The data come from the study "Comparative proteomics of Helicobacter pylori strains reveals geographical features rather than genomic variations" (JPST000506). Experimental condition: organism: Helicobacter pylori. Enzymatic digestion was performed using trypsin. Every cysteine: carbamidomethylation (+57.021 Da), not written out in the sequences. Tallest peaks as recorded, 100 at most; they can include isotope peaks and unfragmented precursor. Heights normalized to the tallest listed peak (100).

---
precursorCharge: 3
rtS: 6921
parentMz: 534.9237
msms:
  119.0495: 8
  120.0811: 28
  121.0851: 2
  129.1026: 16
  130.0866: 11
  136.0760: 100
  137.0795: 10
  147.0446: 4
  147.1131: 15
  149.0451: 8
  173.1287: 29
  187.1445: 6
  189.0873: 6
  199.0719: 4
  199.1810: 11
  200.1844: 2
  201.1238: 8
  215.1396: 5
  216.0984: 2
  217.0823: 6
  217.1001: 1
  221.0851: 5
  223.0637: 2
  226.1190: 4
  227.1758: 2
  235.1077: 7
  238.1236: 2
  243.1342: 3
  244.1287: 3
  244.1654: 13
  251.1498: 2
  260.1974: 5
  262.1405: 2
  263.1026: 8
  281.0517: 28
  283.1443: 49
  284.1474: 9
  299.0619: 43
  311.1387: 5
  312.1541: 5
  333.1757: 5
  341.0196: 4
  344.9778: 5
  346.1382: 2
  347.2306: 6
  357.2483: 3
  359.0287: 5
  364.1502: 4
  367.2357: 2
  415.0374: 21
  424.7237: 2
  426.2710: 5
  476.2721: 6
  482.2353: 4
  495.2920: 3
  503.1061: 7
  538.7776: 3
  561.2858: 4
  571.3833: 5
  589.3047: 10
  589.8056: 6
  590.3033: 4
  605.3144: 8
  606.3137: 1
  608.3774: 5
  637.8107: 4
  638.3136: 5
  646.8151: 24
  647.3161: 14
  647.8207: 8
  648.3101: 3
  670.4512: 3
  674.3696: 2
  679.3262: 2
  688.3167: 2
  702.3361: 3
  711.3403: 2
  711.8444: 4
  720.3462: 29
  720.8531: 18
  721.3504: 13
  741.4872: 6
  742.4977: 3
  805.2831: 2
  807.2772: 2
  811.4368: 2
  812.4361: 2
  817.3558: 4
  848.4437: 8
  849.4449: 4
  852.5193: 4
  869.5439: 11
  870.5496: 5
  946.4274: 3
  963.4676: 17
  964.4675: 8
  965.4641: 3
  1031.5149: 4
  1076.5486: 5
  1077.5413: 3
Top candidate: YFDTLDKDEESLK
How sure: firm, 99%
Monoisotopic mass: 1601.7461 Da | Bond coverage: 11 of 12 | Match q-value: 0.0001 | Observed mass: 1601.749 Da
Assigned peaks: [(147.11, "y(1)"), (260.20, "y(2)"), (347.23, "y(3)"), (476.27, "y(4)"), (605.31, "y(5)"), (720.35, "y(6)"), (848.44, "y(7)"), (424.72, "y(7)++"), (963.47, "y(8)"), (482.24, "y(8)++"), (1076.55, "y(9)"), (538.78, "y(9)++"), (589.30, "y(10)++"), (646.82, "y(11)++"), (311.14, "b(2)"), (129.10, "y(1)-H2O"), (130.09, "y(1)-NH3"), (702.34, "y(6)-H2O"), (946.43, "y(8)-NH3"), (637.81, "y(11)-H2O++"), (711.34, "y(12)-H2O++"), (711.84, "y(12)-NH3++"), (283.14, "a(2)"), (173.13, "int SL-CO"), (187.14, "int TL-CO"), (189.09, "int DT-CO"), (199.07, "int DT-H2O"), (201.12, "int SL"), (215.14, "int TL"), (217.08, "int DT"), (235.11, "int FD-CO"), (244.13, "int DK"), (263.10, "int FD"), (346.14, "int FDT-H2O"), (364.15, "int FDT"), (120.08, "immonium F"), (136.08, "immonium Y"), (121.09, "immonium F isotope"), (137.08, "immonium Y isotope"), (284.15, "a(2) isotope"), (589.81, "y(10)++ isotope"), (590.30, "y(10)++ 2nd isotope"), (606.31, "y(5) isotope"), (638.31, "y(11)-H2O++ isotope"), (647.32, "y(11)++ isotope"), (647.82, "y(11)++ 2nd isotope"), (721.35, "y(6) isotope"), (849.44, "y(7) isotope"), (964.47, "y(8) isotope"), (965.46, "y(8) 2nd isotope")]